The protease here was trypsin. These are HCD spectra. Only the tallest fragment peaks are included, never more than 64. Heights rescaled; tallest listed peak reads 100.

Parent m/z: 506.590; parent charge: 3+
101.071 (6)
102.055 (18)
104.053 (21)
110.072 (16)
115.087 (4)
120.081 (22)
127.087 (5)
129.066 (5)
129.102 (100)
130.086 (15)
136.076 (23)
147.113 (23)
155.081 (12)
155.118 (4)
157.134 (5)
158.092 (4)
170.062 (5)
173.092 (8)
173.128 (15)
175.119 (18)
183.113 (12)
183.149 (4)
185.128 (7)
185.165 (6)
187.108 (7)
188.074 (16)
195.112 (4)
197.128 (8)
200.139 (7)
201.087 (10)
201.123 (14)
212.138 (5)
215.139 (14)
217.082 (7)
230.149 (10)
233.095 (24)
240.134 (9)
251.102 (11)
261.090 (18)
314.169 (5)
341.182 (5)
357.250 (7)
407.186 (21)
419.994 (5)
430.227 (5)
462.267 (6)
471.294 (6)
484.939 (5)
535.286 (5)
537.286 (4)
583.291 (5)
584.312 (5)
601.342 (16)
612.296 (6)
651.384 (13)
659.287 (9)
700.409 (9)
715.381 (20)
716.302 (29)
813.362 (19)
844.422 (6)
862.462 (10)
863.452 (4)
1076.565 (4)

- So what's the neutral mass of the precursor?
  Neutral mass: 1516.748 Da; formula: (m/z − 1.00728) × 3.

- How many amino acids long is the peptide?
  Residues: 13.

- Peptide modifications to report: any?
  Yes, list oxidation on M9.

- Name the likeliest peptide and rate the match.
  MEIATKEPM[+15.9949]NPIK - strong, 90%

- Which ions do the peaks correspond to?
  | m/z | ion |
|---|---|
| 102.055 | E immonium |
| 104.053 | M immonium |
| 129.102 | y1-H2O |
| 130.086 | y1-NH3 |
| 147.113 | y1 |
| 233.095 | a2 |
| 261.090 | b2 |
| 357.250 | y3 |
| 471.294 | y4 |
| 537.286 | y9²⁺ |
| 651.384 | y6-CH4SO |
| 715.381 | y6 |
| 844.422 | y7 |

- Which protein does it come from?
  Inorganic pyrophosphatase 2, mitochondrial (PPA2, Q9H2U2), residues 106 to 118.